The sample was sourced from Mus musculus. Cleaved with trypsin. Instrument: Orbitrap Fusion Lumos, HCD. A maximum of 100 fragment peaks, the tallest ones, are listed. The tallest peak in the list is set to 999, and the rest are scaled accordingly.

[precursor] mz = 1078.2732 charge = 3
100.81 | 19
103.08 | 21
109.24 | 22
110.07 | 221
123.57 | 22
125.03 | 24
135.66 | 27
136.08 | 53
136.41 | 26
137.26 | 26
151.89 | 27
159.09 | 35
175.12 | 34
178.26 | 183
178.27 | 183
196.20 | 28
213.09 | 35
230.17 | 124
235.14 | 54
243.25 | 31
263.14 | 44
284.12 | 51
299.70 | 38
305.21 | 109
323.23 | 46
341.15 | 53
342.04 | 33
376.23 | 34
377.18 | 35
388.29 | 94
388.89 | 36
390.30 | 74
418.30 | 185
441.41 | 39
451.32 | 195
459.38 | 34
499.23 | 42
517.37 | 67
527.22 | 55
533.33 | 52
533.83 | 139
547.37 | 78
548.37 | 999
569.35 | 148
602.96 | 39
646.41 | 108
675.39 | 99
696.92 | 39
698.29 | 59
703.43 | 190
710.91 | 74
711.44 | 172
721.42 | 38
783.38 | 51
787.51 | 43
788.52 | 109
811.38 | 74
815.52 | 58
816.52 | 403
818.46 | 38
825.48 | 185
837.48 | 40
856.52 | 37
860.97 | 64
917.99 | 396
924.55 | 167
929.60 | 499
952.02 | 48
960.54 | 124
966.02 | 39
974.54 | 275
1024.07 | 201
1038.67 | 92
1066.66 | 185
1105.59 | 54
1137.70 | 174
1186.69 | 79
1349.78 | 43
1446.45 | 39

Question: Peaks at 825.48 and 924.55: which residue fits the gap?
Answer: Peak-to-peak difference 99.07; matches valine (V), residue mass 99.07.

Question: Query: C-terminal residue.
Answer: K (lysine).

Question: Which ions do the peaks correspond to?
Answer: y1 +K[TMTpro] (451.32); y2 +P (548.37); y3 +Y (711.44); y4 +N (825.48); y5 +V (924.55); y7 +YV (1186.69); b1 +[TMTpro]-L (418.30); b2 +V (517.37); b3 +E (646.41); b4 +G (703.43); b5 +I (816.52); b6 +L (929.60); b7 +H (1066.66); b7(2+) (533.83); b8 +A (1137.70); b8(2+) (569.35); b10 +PD (1349.78); b10(2+) (675.39); b11(2+) +A (710.91); b14(2+) +GWG (860.97); b15(2+) +N (917.99); b16(2+) +L (974.54); b17(2+) +V (1024.07); b18(2+) +Y (1105.59); b16-NH3(2+) (966.02); a1 (390.30); a5 (788.52); a7 (1038.67); int(PD) (213.09); int(VY-CO) (235.14); int(VY) (263.14); int(APD) (284.12); int(PDAG) (341.15); int(VNY) (377.18); int(PDAGW) (527.22); immonium H (110.07); immonium Y (136.08); immonium W (159.09); whole tag (305.21)

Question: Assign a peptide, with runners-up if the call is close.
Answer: [TMTpro]-LVEGILHAPDAGWGNLVYVVNYPK[TMTpro] [high]

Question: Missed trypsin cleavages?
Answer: No missed cleavages.

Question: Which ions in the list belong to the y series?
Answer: y1, y2, y3, y4, y5 and y7.